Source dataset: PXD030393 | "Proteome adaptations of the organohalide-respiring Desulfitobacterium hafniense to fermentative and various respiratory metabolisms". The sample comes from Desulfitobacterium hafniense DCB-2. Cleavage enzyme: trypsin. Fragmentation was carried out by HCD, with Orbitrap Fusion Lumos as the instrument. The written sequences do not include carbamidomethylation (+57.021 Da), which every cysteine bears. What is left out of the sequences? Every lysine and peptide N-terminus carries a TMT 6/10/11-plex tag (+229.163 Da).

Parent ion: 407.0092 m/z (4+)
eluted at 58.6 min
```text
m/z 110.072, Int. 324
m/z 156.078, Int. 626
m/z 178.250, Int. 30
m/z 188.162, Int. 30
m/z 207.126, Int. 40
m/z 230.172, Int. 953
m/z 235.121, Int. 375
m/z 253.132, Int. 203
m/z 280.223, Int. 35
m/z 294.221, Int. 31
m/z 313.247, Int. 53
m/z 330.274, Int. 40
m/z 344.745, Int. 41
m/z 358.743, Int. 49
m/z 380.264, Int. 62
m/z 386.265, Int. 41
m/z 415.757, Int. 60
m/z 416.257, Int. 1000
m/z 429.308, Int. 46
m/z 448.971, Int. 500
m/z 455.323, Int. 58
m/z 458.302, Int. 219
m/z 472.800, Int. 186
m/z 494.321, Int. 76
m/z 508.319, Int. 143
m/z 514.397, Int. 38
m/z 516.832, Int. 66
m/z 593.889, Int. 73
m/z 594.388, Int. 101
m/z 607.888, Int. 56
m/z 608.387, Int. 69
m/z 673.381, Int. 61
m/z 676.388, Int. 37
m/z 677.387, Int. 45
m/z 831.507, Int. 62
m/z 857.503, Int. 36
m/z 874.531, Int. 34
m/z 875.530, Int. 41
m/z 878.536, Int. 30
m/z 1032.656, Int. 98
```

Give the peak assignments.
156.078: y1 +H
253.132: y2 +P
294.221: b1^2 +K
358.743: b2^2 +E
831.507: b3 +D
416.257: b3^2
472.800: b4^2 +L
508.319: b5^2 +A
458.302: b6^3 +K
235.121: y2-H2O
429.308: internal AK
455.323: internal KP
110.072: immonium H
230.172: whole tag

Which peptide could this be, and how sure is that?
#1 KEDLAKPH (0.99)

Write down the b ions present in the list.
b1, b2, b3, b4, b5 and b6.

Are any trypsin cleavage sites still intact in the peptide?
Yes; the enzyme missed 1, after K1.